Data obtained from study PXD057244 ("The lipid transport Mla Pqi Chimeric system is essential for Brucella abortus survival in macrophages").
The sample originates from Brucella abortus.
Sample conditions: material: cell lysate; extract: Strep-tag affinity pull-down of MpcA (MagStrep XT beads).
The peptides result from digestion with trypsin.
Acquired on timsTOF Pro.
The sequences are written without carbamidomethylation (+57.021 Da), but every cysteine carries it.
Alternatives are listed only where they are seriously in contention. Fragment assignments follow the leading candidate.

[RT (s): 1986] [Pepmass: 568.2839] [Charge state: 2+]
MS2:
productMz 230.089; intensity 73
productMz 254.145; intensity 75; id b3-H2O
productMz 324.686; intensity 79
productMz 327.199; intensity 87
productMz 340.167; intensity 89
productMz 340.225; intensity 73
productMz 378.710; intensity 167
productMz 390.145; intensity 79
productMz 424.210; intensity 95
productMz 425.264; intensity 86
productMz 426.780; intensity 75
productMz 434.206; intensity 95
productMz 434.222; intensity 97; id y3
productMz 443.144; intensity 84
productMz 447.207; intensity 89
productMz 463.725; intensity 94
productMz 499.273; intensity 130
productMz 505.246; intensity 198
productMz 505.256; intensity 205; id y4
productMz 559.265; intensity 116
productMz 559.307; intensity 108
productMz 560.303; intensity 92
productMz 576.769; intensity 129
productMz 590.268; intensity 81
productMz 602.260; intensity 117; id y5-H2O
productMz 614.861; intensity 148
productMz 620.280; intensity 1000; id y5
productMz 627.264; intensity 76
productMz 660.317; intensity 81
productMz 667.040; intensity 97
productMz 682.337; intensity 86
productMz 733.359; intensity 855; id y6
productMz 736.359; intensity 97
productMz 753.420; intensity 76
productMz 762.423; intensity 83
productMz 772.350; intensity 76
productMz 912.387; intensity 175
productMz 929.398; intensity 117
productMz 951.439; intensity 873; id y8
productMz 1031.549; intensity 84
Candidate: ALSMIDAMQR (secure)
Elemental formula: C46H82N14O15S2 | Matched intensity: 49% | Bonds covered: 5 of 9 | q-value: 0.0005 | Source protein: mannose-1-phosphate guanylyltransferase (BruAb2_0834, Q577F7) | Taxon: Brucella abortus | Neutral mass: 1134.553 Da